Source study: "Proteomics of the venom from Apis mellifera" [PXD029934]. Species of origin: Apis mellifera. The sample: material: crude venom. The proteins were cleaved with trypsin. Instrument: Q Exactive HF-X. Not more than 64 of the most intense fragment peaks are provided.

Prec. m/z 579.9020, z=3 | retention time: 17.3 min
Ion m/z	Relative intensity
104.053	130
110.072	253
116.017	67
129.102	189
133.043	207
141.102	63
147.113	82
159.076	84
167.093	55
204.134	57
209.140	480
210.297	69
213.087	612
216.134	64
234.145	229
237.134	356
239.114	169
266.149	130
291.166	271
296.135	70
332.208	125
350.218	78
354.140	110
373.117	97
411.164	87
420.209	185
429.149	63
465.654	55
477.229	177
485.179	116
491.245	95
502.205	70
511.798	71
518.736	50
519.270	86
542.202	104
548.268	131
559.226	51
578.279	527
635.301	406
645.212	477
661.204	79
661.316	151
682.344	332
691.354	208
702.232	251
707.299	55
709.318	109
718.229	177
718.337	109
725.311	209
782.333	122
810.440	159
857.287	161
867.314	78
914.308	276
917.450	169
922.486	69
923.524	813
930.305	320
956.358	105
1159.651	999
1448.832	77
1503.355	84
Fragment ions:
645.212 → b5
635.301 → y6
110.072 → immonium H
234.145 → y2
133.043 → immonium C(cam)
129.102 → y1-H2O
420.209 → y3
477.229 → y4
239.114 → b2
857.287 → b7
548.268 → y5
104.053 → immonium M
782.333 → y7
485.179 → b4
354.140 → b3
718.337 → y7-CH4SO
956.358 → b8
373.117 → int. C(cam)PD
147.113 → y1
216.134 → y2-H2O
429.149 → b7++
Matches:
  THDMC(cam)PDVM(ox)SAGE(cam)SK: leaning, 70%